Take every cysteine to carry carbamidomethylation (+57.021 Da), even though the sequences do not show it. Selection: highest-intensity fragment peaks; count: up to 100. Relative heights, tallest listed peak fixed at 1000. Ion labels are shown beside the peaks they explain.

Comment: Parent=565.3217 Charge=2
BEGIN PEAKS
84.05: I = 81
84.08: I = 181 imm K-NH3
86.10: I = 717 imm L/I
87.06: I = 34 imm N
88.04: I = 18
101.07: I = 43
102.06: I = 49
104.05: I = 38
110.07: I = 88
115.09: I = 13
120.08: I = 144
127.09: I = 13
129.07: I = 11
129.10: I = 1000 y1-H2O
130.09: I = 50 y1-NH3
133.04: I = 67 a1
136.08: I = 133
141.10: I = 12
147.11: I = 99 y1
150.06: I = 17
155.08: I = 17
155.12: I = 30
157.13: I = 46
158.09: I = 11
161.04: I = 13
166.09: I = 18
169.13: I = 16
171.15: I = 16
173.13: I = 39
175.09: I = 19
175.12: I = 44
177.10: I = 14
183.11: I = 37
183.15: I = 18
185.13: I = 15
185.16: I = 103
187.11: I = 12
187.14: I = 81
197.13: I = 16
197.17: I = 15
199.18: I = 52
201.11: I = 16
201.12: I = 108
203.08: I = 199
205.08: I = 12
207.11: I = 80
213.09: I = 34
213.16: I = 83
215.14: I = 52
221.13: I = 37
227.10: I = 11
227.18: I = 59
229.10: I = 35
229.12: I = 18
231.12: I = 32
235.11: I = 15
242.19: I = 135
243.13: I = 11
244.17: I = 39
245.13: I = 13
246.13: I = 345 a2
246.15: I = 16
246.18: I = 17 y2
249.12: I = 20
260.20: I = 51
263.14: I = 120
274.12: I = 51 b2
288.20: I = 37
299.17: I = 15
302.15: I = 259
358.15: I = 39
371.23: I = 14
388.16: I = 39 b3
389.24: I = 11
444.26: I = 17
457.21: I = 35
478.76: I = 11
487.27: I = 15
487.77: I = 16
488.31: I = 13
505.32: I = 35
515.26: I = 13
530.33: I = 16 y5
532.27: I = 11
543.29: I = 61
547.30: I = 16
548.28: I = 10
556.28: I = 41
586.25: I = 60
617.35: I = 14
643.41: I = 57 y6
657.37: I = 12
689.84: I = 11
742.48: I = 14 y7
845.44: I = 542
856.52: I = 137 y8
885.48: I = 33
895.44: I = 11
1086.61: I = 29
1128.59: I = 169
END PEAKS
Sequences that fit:
  CINVINGLVK: 99%
PTMs: only the fixed ones | Chemical formula: C49H88N14O14S | Theoretical neutral mass: 1128.6325 Da | Mass error: -3.2 ppm | Matched intensity: 41% | Bonds covered: 6 of 9 | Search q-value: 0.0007 | Protein match: EGF-like domain-containing protein (NEMVEDRAFT_v1g213913, A7SKZ9) | Order taken from the database: C1-I2, N6-L8

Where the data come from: The origin of the sample is Nematostella vectensis. The protease here was trypsin. Mass spectrometer used: Q Exactive. Charge deconvolution was applied to those fragments whose charge was readable.